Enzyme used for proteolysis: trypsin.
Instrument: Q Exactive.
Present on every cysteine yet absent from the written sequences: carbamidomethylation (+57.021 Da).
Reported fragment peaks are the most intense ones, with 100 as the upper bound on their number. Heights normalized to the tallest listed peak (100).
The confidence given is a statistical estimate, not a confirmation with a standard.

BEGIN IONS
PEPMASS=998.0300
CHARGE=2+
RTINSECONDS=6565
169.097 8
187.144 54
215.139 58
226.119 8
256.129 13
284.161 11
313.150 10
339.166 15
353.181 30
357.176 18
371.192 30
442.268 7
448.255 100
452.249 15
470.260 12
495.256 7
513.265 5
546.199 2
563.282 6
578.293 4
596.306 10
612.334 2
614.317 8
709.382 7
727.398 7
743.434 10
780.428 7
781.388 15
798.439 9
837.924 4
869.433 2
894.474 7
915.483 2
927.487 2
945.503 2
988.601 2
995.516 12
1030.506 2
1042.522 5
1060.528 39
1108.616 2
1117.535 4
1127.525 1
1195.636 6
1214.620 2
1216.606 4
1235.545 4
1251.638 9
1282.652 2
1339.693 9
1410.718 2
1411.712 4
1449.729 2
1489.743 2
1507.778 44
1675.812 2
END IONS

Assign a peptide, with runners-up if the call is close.
TISSVPAGSSLTLAFDPGFK, 0.99

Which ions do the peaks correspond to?
169.10 = internal-PA, 187.14 = a2, 215.14 = b2, 226.12 = internal-PAG, 284.16 = b3-H2O, 313.15 = internal-PAGS, 371.19 = b4-H2O, 448.26 = y4, 470.26 = b5-H2O, 513.27 = internal-PAGSSL, 563.28 = y5, 781.39 = y7, 869.43 = b10-H2O, 894.47 = y8, 995.52 = y9, 1195.64 = y11, 1339.69 = y13, 1410.72 = y14, 1507.78 = y15

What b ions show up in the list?
b2.

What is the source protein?
Uncharacterized protein isoform X1 (LOC106581121, A0A1S3NSH8), residues 131 to 150.

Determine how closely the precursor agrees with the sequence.
By calculation the m/z is 998.0253, which means an error of +4.7 ppm.